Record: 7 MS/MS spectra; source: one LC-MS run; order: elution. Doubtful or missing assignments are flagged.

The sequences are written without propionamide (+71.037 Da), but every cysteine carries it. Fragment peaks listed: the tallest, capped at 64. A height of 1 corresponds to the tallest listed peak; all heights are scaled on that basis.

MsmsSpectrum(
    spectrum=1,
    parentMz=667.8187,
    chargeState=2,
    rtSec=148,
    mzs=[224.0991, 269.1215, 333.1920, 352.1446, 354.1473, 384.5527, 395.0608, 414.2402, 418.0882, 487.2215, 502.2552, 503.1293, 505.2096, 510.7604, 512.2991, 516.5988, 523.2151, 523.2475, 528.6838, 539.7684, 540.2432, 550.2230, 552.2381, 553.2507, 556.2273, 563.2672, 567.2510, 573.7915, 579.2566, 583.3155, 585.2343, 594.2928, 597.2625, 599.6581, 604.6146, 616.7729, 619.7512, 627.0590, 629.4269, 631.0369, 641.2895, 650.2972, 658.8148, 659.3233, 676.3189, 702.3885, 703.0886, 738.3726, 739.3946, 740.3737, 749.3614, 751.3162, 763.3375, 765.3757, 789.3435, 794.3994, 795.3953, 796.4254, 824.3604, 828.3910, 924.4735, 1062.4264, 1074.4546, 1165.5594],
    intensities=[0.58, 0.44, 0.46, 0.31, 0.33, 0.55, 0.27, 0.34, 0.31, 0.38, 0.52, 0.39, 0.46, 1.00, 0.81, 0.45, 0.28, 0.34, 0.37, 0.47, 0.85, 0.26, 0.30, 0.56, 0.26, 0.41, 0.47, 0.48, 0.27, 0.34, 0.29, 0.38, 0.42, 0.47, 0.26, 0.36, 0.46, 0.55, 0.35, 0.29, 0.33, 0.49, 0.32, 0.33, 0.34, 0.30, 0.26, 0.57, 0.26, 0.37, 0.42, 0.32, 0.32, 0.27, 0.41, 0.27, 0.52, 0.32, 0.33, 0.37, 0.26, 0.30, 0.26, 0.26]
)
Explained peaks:
414.2402  y4
738.3726  y8
795.3953  y9
510.7604  y11^2+
540.2432  b6
597.2625  b7
824.3604  b10
502.2552  y11-NH3^2+
573.7915  y13-H2O^2+
523.2151  b6-NH3
579.2566  b7-H2O
1074.4546  b13-NH3
658.8148  prec-H2O^2+
Rank 1: GP(ox)SGPQGP(ox)GGPP(ox)GPK
Reliability: 35%
Alternatives: nothing close
Measured neutral mass: 1333.623 Da

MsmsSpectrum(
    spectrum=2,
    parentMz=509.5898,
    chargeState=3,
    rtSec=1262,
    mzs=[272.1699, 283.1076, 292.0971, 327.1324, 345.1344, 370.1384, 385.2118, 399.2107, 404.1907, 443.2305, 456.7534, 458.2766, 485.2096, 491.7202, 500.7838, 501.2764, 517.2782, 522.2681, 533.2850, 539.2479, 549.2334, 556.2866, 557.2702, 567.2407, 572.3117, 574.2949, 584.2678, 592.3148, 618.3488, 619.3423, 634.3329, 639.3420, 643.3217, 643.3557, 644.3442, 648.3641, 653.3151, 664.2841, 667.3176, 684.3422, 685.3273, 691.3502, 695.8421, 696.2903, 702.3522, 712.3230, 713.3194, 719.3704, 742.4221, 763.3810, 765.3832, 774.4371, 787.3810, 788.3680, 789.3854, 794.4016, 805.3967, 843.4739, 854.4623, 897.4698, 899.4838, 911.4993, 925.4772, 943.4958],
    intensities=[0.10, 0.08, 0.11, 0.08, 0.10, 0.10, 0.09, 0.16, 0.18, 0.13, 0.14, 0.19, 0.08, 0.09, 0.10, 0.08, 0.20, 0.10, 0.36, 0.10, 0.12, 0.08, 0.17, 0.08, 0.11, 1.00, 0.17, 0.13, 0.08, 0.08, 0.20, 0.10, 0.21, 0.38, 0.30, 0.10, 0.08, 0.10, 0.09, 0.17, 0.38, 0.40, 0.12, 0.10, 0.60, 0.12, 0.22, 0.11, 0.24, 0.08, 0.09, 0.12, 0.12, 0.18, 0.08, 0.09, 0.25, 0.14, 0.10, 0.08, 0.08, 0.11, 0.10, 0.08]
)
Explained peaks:
404.1907  y3
517.2782  y4
574.2949  y5
702.3522  y6
943.4958  y8
327.1324  b3
584.2678  b5
712.3230  b6
556.2866  y5-H2O
557.2702  y5-NH3
684.3422  y6-H2O
685.3273  y6-NH3
399.2107  y7-H2O^2+
925.4772  y8-H2O
592.3148  y10-NH3^2+
567.2407  b5-NH3
Rank 1: T(-h2o)NEKEQLQGLNDR
Reliability: 45%
Alternatives: TNE(-h2o)KEQLQGLNDR, 25%; TNEKE(-h2o)QLQGLNDR, 20%
The doubt is over which residue is modified.
Measured neutral mass: 1525.748 Da

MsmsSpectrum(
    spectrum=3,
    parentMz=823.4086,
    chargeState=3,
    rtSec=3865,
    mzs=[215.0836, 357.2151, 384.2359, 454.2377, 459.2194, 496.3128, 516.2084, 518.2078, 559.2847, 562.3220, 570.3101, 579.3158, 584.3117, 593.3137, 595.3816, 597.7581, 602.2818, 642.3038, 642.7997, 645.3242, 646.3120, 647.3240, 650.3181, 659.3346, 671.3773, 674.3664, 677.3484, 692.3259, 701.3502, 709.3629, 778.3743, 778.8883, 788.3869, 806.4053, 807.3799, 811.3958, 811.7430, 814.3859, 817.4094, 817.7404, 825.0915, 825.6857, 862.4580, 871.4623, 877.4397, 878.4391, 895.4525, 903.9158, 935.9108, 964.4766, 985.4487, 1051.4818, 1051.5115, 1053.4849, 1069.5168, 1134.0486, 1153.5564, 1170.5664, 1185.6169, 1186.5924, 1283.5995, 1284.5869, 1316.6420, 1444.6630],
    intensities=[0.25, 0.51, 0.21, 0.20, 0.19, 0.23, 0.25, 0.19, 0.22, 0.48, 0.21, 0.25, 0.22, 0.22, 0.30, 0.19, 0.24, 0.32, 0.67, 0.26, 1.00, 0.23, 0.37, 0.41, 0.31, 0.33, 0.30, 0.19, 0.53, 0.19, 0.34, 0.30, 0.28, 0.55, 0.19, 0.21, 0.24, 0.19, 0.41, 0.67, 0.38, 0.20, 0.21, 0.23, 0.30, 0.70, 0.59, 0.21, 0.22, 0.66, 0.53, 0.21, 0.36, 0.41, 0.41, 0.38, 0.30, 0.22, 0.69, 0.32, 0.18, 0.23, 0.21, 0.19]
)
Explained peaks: no assignments
Rank 1: none found
Measured neutral mass: 2467.204 Da

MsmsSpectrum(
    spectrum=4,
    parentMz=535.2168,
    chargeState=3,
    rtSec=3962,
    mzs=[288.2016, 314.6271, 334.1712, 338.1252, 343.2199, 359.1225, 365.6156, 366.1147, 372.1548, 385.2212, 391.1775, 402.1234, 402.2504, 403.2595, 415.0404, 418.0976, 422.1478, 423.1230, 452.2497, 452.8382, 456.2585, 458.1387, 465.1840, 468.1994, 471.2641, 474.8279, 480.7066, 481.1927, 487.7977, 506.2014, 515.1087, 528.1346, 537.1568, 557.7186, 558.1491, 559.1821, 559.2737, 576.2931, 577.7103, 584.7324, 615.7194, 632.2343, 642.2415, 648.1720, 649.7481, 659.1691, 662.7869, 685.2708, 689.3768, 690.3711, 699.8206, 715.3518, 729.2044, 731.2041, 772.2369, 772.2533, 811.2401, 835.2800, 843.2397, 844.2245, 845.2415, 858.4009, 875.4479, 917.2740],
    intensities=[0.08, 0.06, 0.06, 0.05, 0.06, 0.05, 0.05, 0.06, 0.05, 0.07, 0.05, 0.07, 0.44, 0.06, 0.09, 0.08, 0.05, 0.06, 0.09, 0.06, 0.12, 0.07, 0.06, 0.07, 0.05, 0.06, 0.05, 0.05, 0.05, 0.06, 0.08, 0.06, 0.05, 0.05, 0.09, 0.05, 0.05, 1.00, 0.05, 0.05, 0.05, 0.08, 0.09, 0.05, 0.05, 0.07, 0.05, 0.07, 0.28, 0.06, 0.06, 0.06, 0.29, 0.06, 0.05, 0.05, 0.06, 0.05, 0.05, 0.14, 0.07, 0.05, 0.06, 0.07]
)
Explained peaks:
288.2016  y2
402.2504  y3
576.2931  y4
689.3768  y5
875.4479  y7
515.1087  b4
729.2044  b6
844.2245  b7
385.2212  y3-NH3
559.2737  y4-NH3
858.4009  y7-NH3
Rank 1: AFENDVDALCNLR + an iron(III) ion in place of three protons (+52.911 Da) (site open)
Reliability: 90%
Alternatives: nothing close
Measured neutral mass: 1602.629 Da

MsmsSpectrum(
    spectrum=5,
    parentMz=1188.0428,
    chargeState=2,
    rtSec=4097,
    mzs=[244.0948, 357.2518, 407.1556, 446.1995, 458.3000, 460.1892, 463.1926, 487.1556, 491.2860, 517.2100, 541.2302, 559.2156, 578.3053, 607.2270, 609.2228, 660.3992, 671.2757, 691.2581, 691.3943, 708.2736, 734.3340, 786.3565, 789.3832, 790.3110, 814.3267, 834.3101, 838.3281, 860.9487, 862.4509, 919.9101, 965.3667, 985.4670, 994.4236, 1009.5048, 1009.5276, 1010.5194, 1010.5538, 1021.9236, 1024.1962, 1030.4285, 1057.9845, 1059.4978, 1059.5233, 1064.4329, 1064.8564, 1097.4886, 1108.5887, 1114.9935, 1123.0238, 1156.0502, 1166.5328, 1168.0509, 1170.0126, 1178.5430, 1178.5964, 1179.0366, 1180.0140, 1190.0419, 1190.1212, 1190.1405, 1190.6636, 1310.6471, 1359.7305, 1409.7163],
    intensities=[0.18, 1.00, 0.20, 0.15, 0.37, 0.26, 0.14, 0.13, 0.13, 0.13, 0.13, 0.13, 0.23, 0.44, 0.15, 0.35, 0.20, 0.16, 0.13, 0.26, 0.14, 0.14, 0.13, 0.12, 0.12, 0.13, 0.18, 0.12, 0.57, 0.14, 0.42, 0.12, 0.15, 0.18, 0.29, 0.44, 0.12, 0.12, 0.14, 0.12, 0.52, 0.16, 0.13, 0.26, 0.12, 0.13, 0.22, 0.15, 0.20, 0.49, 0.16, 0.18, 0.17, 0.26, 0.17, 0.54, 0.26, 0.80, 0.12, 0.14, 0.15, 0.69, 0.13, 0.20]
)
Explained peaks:
357.2518  y3
458.3000  y4
660.3992  y6
862.4509  y8
1009.5276  y9
1108.5887  y10
1310.6471  y12
1409.7163  y13
1057.9845  y19^2+
460.1892  b4
607.2270  b5
708.2736  b6
965.3667  b8
1064.4329  b9
1178.5430  prec-H2O^2+
1179.0366  prec-NH3^2+
Rank 1: MQEAM(ox)TQEVSDVFSDTTTPIK via the M+1 peak
Reliability: 90%
Alternatives: nothing close
Elemental formula: C99H160N24O39S2 | Measured neutral mass: 2374.071 Da (M+1 peak) | Residues whose order the peaks leave open: M1-Q2, E3-A4, Q7-E8, S10-D11, S14-D15, P19-K21

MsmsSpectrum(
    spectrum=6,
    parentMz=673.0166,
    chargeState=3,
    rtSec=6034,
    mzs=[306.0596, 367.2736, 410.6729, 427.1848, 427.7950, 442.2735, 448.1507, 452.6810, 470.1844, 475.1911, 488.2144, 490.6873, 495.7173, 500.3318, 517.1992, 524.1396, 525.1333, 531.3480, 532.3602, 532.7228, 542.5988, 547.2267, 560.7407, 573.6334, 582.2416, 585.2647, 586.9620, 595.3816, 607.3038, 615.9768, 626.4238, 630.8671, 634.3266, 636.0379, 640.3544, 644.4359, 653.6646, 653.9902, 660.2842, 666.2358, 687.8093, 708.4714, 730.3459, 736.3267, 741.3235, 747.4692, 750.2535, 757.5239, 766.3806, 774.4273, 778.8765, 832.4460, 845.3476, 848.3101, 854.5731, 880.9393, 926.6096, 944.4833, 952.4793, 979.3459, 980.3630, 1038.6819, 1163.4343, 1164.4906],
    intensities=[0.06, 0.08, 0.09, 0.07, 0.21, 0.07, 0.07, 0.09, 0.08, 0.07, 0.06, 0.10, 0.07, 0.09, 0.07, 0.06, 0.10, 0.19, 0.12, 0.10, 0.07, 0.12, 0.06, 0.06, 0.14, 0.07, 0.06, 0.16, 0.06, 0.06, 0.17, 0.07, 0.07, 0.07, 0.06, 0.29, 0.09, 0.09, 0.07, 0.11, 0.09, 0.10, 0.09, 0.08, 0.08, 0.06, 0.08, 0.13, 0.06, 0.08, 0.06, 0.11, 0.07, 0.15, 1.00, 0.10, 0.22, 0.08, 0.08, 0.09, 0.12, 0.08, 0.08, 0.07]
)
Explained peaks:
531.3480  y5
644.4359  y6
757.5239  y7
854.5731  y8
427.7950  y8^2+
1038.6819  y10
747.4692  y14^2+
952.4793  y17^2+
524.1396  b4
848.3101  b7
979.3459  b8
626.4238  y6-H2O
595.3816  PLISIA internal
640.3544  PQVMLA internal
Rank 1: INQDPQVMLAPLISIALK with an iron(III) ion in place of three protons (+52.911 Da); the site is not settled
Reliability: 40%
Alternatives: nothing close
Measured neutral mass: 2016.028 Da

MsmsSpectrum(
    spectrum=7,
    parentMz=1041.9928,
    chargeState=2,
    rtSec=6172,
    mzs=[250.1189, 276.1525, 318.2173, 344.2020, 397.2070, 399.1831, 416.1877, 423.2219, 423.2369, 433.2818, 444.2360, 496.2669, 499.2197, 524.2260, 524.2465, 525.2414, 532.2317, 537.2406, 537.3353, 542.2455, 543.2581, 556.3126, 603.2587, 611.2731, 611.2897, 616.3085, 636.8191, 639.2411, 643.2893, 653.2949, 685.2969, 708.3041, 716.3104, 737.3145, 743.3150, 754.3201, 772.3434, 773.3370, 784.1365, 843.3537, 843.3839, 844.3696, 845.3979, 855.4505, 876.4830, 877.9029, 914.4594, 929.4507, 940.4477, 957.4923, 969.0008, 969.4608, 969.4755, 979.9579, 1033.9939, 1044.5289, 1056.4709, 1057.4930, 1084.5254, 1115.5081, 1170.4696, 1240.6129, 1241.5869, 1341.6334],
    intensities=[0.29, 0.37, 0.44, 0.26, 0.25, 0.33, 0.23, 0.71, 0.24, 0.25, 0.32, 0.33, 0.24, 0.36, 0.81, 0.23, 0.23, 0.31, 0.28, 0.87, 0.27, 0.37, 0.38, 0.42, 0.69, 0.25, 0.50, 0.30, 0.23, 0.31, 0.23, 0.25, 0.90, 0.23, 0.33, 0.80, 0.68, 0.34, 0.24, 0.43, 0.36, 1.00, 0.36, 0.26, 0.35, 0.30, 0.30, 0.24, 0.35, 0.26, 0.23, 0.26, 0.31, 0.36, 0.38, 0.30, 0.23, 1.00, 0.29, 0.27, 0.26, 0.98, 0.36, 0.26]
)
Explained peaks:
276.1525  y2
423.2219  y3
611.2897  y5
969.4608  y8
1056.4709  y9
1240.6129  y11
542.2455  b5
643.2893  b6
772.3434  b7
843.3839  b8
1341.6334  b13
537.2406  y4-NH3
877.9029  y16-NH3^2+
524.2260  b5-H2O
754.3201  b7-H2O
Rank 1: (fo)-VPSTETEALASNLMGMFEK
Reliability: 90%
Alternatives: nothing close
Elemental formula: C89H143N21O32S2 | Measured neutral mass: 2081.971 Da | Residues whose order the peaks leave open: V1-E5, L9-A10, N12-L13, G15-M16, E18-K19

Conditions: In terms of species, the sample is from Homo sapiens. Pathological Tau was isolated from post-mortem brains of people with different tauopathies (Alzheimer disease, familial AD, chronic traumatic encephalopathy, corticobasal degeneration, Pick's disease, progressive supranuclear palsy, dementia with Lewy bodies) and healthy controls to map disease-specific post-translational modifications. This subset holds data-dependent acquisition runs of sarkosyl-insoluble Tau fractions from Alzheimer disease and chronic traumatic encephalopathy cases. Digestion was done with trypsin. Instrument = timsTOF Pro.